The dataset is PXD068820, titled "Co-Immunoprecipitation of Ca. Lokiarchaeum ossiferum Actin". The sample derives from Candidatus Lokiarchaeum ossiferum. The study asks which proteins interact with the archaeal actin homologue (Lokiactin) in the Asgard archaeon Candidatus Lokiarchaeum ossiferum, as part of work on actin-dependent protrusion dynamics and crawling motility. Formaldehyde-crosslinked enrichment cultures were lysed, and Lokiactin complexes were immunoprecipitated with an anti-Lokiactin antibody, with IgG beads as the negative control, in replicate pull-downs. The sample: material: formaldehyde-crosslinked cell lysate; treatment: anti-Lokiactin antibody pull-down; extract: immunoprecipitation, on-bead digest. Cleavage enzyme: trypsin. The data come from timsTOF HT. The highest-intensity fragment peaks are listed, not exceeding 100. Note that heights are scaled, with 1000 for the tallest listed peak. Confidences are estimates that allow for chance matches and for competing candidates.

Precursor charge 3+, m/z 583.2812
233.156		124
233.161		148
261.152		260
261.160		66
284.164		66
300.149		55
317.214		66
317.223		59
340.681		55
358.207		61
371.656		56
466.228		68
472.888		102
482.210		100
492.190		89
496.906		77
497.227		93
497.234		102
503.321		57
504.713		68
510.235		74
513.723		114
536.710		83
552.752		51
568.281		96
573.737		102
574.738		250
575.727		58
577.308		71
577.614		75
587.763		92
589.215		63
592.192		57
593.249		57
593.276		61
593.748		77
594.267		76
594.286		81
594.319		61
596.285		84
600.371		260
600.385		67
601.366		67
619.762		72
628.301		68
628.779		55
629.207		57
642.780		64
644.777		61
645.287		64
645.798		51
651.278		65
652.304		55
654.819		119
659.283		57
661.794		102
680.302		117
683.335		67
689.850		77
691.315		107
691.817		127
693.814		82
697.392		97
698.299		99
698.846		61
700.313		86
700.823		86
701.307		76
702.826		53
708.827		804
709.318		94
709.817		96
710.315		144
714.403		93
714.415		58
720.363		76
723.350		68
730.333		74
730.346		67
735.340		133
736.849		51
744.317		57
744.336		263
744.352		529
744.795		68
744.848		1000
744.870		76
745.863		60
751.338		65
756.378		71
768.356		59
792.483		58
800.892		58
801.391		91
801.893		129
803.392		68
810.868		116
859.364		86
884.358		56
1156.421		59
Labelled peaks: a2 233.161, b2 261.160, y3 317.223, y12^3 472.888, y5 503.321, prec-NH3^3 577.614, y6 600.371, y7-NH3 697.392, y12-NH3^2 700.313, y12^2 708.827, y7 714.415, y13-H2O^2 735.340, y13^2 744.352, y14^2 800.892, y14^2+i 801.391, y14^2+2i 801.893
Candidates:
* FLAPEC(+57.02)FFNPSVIGK plus a sodium ion in place of a proton (+21.982 Da), site not determined (high)
Protein: Actin, cytoplasmic 2 (NEF87_003313, A0ABY6HUK8)
Location: 258-272
Taxon: Candidatus Lokiarchaeum
Precursor neutral mass: 1746.822 Da